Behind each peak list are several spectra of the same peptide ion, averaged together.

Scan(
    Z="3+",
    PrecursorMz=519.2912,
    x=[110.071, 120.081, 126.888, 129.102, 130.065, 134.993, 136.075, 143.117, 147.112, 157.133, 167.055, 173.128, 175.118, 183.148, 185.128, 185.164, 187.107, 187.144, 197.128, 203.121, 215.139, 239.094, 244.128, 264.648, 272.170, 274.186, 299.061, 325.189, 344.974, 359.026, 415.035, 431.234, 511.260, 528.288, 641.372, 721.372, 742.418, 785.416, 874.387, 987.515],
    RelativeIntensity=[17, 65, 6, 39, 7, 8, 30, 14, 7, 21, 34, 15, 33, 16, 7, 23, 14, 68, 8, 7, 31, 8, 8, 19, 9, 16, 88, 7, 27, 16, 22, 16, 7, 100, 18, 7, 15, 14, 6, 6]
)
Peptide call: TLAGPLNFTLPAGQR [90%]
PTMs: none
Monoisotopic mass: 1554.8518 Da
Protein match: Glutathione/L-cysteine transport system ATP-binding/permease protein CydD (cydD, P29018)
Location: 364-378
Peak assignments: 175.118 [y1], 431.234 [y4], 528.288 [y5], 264.648 [y5++], 641.372 [y6], 742.418 [y7], 215.139 [b2], 511.260 [y5-NH3], 197.128 [b2-H2O], 325.189 [b4-H2O], 187.144 [a2], 157.133 [int(LA-CO)], 185.128 [int(LA)], 120.081 [imm F]

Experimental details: The sample was prepared from Escherichia coli. Fragmentation technique: HCD.